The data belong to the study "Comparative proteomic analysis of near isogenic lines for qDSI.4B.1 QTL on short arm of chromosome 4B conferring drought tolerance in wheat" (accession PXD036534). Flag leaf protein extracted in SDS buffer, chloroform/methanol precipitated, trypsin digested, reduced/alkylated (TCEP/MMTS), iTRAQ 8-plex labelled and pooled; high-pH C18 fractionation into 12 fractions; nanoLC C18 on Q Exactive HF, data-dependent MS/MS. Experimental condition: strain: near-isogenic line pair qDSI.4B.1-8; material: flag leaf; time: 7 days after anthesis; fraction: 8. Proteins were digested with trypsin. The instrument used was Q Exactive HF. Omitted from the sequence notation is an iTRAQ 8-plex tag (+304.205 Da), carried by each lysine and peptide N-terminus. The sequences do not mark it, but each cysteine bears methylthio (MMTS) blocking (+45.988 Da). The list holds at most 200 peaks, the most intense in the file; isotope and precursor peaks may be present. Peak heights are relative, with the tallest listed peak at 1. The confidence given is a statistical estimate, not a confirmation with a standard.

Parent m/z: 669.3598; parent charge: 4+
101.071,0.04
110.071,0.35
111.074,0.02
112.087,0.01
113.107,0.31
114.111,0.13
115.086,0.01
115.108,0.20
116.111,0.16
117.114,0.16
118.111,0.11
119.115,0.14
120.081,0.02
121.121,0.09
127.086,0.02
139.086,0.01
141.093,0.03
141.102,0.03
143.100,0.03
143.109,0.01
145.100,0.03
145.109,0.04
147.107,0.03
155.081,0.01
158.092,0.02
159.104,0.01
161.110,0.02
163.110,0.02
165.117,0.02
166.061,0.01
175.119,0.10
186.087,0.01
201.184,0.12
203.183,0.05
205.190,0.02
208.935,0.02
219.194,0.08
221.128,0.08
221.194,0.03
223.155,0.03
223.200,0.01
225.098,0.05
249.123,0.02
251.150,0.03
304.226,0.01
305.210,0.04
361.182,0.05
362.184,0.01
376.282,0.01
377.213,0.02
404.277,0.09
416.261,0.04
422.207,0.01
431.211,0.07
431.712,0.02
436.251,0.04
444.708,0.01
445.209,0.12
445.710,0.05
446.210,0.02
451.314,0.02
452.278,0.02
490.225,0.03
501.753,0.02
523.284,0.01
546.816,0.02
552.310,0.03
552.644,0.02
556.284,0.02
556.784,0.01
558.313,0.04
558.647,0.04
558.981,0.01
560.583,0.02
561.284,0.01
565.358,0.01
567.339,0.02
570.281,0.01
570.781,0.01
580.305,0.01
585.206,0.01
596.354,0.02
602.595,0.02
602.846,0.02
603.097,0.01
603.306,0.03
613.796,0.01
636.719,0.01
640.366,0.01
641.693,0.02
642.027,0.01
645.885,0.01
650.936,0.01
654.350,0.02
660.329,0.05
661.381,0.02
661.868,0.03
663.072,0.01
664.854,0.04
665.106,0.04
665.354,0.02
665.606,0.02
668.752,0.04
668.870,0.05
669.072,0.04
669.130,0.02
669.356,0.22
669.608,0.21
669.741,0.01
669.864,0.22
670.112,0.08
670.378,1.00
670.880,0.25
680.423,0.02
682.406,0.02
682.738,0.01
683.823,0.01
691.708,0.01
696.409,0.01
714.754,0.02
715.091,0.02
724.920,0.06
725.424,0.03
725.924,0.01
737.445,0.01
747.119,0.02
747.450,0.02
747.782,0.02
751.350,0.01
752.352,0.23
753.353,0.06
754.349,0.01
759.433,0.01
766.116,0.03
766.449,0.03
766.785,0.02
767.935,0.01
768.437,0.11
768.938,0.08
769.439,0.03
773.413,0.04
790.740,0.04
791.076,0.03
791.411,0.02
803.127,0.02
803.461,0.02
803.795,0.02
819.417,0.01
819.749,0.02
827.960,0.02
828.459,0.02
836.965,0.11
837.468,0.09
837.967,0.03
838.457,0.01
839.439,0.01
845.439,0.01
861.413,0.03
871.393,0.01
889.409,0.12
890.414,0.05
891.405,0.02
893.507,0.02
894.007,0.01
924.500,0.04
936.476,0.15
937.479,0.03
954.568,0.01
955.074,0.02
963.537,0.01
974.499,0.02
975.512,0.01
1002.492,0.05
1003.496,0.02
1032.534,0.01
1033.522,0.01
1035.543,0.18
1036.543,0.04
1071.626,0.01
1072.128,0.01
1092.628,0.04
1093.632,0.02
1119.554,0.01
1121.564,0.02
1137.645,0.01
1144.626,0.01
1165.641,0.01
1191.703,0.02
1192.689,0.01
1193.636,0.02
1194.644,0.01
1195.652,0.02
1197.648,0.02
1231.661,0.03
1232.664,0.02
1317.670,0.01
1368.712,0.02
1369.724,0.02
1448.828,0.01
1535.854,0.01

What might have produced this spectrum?
MSGGDHIHSGTVVGKLEGER - 0.98

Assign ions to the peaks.
175.119  y1
361.182  y3
490.225  y4
603.306  y5
1092.628  y7
546.816  y7^2
1191.703  y8
596.354  y8^2
645.885  y9^2
696.409  y10^2
1448.828  y11
724.920  y11^2
1535.854  y12
768.437  y12^2
836.965  y13^2
558.313  y13^3
893.507  y14^2
641.693  y15^3
436.251  b1
523.284  b2
580.305  b3
752.352  b5
889.409  b6
445.209  b6^2
1002.492  b7
501.753  b7^2
570.281  b8^2
613.796  b9^2
158.092  y1-17
759.433  y12-18^2
827.960  y13-18^2
871.393  b6-18
683.823  b11-18^2
552.310  a3
861.413  a6
974.499  a7
664.854  precursor-18^4
665.106  precursor-17^4
669.356  precursor^4
223.155  internal HI-28
225.098  internal HS
251.150  internal HI
110.071  H immonium
112.087  R-17 immonium
305.210  whole tag
113.107  reporter ion
114.111  reporter ion
115.108  reporter ion
116.111  reporter ion
117.114  reporter ion
118.111  reporter ion
119.115  reporter ion
121.121  reporter ion
111.074  H immonium M+1
362.184  y3 M+1
445.710  b6^2 M+1
446.210  b6^2 M+2
558.647  y13^3 M+1
558.981  y13^3 M+2
570.781  b8^2 M+1
642.027  y15^3 M+1
665.354  precursor-17^4 M+1
665.606  precursor-17^4 M+2
669.608  precursor^4 M+1
669.864  precursor^4 M+2
670.112  precursor^4 M+3
725.424  y11^2 M+1
725.924  y11^2 M+2
753.353  b5 M+1
768.938  y12^2 M+1
769.439  y12^2 M+2
828.459  y13-18^2 M+1
837.468  y13^2 M+1
837.967  y13^2 M+2
890.414  b6 M+1
894.007  y14^2 M+1
1003.496  b7 M+1
1093.632  y7 M+1

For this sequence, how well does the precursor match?
The m/z should be 669.3602 in theory, so the error is -0.6 ppm.

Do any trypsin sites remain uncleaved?
The chain stayed uncut after K15, which makes 1.

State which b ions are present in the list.
b1, b2, b3, b5, b6, b7, b8 and b9.

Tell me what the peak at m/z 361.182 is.
m/z 361.182 is identified as y3, representing the last 3 residues (GER), charge 1+.